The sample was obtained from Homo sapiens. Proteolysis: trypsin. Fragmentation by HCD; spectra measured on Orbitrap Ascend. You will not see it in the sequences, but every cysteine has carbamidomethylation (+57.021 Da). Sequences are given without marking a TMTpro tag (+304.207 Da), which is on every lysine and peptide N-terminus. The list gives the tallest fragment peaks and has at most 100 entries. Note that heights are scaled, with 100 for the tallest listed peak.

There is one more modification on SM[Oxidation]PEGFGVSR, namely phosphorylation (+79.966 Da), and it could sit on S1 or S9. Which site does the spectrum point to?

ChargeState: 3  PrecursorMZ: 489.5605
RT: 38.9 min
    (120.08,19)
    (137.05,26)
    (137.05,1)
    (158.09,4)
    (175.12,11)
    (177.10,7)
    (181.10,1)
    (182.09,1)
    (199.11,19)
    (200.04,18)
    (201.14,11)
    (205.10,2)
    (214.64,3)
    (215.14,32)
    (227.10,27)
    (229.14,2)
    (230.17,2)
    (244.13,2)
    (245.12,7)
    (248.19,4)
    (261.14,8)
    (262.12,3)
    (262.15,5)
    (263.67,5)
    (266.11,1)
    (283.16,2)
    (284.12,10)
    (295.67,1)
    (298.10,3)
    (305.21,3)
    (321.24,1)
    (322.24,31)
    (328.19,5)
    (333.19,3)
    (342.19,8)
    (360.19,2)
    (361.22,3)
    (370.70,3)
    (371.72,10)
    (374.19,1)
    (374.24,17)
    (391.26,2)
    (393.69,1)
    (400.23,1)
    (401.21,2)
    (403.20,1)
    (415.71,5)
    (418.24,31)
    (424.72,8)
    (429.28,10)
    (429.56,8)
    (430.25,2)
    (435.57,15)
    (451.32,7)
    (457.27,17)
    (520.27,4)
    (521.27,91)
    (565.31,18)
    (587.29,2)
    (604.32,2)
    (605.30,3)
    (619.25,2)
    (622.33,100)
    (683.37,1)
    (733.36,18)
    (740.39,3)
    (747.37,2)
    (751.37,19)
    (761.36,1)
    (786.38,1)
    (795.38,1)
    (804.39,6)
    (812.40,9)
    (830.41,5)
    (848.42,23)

On the basis of y4 at 418.24, y6 at 622.33 and y8 at 848.42, the site that fits is S1, not S9. The modification is placed on S1, which gives S[Phospho]M[Oxidation]PEGFGVSR.

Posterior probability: 99%
Annotation: 120.08 -> immonium F | 158.09 -> y1-NH3 | 175.12 -> y1 | 177.10 -> GF-CO internal | 199.11 -> PE-CO internal | 205.10 -> GF internal | 227.10 -> PE internal | 244.13 -> GVS internal | 245.12 -> y2-NH3 | 262.12 -> GFG internal | 262.15 -> y2 | 266.11 -> PEG-H2O internal | 283.16 -> y5^2 | 284.12 -> PEG internal | 305.21 -> intact tag | 361.22 -> y3 | 400.23 -> y4-H2O | 401.21 -> y4-NH3 | 415.71 -> y8-H2O^2 | 418.24 -> y4 | 424.72 -> y8^2 | 521.27 -> b2-H3PO4 | 565.31 -> y5 | 604.32 -> y6-H2O | 605.30 -> y6-NH3 | 619.25 -> b2 | 622.33 -> y6 | 733.36 -> y7-H2O | 747.37 -> b4-H3PO4 | 751.37 -> y7 | 804.39 -> b5-H3PO4 | 830.41 -> y8-H2O | 848.42 -> y8